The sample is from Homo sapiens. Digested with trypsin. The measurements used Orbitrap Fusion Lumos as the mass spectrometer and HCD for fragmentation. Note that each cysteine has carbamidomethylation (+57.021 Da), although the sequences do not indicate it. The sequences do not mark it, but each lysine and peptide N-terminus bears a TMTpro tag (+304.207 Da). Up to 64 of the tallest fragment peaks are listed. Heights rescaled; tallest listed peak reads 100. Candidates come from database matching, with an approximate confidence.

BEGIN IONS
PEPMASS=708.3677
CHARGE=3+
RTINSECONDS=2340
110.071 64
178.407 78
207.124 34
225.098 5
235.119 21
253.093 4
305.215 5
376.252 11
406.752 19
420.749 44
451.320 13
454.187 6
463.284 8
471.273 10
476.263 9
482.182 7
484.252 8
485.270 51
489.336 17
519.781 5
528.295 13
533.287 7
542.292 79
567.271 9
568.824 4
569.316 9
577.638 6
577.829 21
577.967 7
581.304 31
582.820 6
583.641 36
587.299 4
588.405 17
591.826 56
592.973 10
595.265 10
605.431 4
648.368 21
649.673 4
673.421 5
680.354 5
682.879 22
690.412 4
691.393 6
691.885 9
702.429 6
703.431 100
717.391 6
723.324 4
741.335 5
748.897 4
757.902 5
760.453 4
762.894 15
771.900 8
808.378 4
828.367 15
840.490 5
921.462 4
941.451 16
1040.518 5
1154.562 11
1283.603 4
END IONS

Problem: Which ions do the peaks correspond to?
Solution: y5 (484.252); y6 +P (581.304); y7 +C (741.335); y8 +S (828.367); y9 +I (941.451); y10 +V (1040.518); y11 +N (1154.562); y12 +E (1283.603); b1 +A (376.252); b2 +L (489.336); b3 +V (588.405); b4 +D (703.431); b5 +H (840.490); b5++ (420.749); b6++ +E (485.270); b7++ +N (542.292); b8++ +V (591.826); b9++ +I (648.368); b10++ +S (691.885); b11++ +C (771.900); y7-H2O (723.324); b6-H2O++ (476.263); b7-H2O++ (533.287); b8-H2O++ (582.820); b10-H2O++ (682.879); b11-H2O++ (762.894); internal PH-CO (207.124); internal DH-CO (225.098); internal PH (235.119); internal DH (253.093); internal SCPH (482.182); imm H (110.071); intact tag (305.215)

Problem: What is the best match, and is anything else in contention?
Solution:
1. ALVDHENVISCPHLGAS - very high, 99%

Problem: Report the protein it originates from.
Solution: D-3-phosphoglycerate dehydrogenase (PHGDH, O43175), residues 271 to 287.

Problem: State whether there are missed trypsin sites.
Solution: No, none.

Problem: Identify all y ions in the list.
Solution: y5, y6, y7, y8, y9, y10, y11 and y12.